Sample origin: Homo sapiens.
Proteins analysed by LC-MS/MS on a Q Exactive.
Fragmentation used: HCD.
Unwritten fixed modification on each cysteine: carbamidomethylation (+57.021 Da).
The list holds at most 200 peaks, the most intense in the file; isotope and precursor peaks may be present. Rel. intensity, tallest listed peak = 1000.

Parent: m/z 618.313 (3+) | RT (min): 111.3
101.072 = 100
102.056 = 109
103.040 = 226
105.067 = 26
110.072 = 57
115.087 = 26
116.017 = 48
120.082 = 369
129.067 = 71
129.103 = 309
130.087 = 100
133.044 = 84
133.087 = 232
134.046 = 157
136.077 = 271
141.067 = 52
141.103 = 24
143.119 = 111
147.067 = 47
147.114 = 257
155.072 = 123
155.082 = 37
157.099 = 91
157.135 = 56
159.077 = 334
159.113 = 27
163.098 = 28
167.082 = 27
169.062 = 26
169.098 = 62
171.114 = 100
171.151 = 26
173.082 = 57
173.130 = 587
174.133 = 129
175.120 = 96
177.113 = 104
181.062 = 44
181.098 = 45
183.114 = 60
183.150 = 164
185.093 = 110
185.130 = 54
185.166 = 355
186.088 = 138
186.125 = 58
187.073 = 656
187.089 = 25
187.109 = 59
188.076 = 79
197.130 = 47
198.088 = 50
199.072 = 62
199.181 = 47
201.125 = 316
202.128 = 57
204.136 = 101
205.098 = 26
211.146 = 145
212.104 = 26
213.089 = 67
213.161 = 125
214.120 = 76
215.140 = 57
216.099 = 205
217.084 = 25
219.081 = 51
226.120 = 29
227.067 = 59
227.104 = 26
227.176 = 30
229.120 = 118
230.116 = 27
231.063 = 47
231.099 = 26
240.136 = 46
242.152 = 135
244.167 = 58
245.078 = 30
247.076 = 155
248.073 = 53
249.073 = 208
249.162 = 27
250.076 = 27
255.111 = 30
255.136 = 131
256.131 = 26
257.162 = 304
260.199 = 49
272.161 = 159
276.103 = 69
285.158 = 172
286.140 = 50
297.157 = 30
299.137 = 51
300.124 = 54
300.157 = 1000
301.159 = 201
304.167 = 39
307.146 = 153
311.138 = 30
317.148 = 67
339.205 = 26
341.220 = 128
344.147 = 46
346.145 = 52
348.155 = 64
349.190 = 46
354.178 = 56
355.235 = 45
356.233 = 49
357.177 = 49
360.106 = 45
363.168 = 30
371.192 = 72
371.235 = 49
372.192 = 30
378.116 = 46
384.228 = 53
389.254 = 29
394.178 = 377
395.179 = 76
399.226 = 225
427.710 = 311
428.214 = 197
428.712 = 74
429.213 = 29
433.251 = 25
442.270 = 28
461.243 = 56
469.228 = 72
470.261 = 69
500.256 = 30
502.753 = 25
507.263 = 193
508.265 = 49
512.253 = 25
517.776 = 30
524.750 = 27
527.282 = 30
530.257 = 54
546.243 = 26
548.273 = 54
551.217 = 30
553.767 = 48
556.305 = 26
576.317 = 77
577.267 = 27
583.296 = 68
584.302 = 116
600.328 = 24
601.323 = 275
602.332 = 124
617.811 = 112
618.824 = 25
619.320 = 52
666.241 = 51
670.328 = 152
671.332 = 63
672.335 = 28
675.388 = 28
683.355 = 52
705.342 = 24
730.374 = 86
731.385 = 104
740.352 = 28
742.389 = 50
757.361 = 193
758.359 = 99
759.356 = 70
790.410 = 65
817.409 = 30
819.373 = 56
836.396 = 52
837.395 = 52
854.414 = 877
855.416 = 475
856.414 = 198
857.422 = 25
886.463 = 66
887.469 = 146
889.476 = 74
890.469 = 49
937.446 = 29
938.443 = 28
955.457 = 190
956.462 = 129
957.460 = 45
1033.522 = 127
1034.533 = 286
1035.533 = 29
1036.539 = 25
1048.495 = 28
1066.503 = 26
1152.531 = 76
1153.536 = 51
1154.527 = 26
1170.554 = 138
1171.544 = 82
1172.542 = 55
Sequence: DALVAGGVSQTPSYLSCK
ID confidence: 99%
Mods: only the fixed ones
Theoretical neutral mass: 1851.9037 Da
Intensity explained: 47%
Neutral mass: 1851.917 Da
Order taken from the database: D1-A2, S9-Q10
Matched peaks: 147.114 is y1 +K, 307.146 is y2 +C, 394.178 is y3 +S, 507.263 is y4 +L, 670.328 is y5 +Y, 757.361 is y6 +S, 854.414 is y7 +P, 427.710 is y7++, 955.457 is y8 +T, 1170.554 is y10 +SQ, 187.073 is b2 +DA, 300.157 is b3 +L, 399.226 is b4 +V, 470.261 is b5 +A, 527.282 is b6 +G, 584.302 is b7 +G, 129.103 is y1-H2O, 130.087 is y1-NH3, 836.396 is y7-H2O, 937.446 is y8-H2O, 469.228 is y8-H2O++, 1066.503 is y9-NH3, 577.267 is y10-NH3++, 169.062 is b2-H2O, 159.077 is a2, 272.161 is a3, 442.270 is a5, 186.088 is AGG internal, 214.120 is GGV internal, 285.158 is VAGG internal, 286.140 is TPS internal, 299.137 is SQT-H2O internal, 317.148 is SQT internal, 341.220 is LVAG internal, 348.155 is PSY internal, 355.235 is ALVA internal, 372.192 is GVSQ internal, 461.243 is PSYL internal, 548.273 is PSYLS internal, 101.072 is Q immonium, 133.044 is C(cam) immonium, 136.077 is Y immonium, 187.089 is AGG internal isotope, 188.076 is b2 isotope, 301.159 is b3 isotope, 395.179 is y3 isotope, 428.214 is y7++ isotope, 428.712 is y7++ 2nd isotope, 429.213 is y7++ 3rd isotope, 508.265 is y4 isotope, 671.332 is y5 isotope, 672.335 is y5 2nd isotope, 758.359 is y6 isotope, 759.356 is y6 2nd isotope, 837.395 is y7-H2O isotope, 855.416 is y7 isotope, 856.414 is y7 2nd isotope, 857.422 is y7 3rd isotope, 938.443 is y8-H2O isotope, 956.462 is y8 isotope, 957.460 is y8 2nd isotope